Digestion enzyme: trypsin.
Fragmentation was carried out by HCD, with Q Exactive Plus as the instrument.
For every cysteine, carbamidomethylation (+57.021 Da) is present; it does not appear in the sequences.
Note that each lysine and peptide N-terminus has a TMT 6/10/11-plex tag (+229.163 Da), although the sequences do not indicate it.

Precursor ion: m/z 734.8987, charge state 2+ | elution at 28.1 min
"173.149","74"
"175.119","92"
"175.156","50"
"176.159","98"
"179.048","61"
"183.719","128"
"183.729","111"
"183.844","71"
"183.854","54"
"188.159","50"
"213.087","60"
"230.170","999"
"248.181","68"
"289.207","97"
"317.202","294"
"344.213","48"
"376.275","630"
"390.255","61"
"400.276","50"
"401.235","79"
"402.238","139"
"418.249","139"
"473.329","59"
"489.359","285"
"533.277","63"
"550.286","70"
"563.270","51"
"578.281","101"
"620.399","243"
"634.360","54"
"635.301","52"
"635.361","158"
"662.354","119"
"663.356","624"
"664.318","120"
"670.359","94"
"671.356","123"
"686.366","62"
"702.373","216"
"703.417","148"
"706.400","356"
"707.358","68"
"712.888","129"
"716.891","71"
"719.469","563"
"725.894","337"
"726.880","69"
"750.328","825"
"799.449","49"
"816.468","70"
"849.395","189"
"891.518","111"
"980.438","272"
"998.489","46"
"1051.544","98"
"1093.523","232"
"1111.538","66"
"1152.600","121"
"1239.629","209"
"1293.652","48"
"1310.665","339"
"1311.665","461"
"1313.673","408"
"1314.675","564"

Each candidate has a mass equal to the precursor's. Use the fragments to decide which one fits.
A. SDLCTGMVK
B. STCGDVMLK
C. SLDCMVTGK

(B)

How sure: 0.99
Fragment assignments:
* 230.170 = tag ion
* 289.207 = a(1)
* 317.202 = b(1)
* 376.275 = y(1)
* 390.255 = a(2)
* 418.249 = b(2)
* 489.359 = y(2)
* 550.286 = a(3)
* 578.281 = b(3)
* 620.399 = y(3)
* 635.301 = b(4)
* 719.469 = y(4)
* 725.894 = prec-H2O²⁺
* 750.328 = b(5)
* 849.395 = b(6)
* 891.518 = y(6)
* 980.438 = b(7)
* 1051.544 = y(7)
* 1093.523 = b(8)
* 1152.600 = y(8)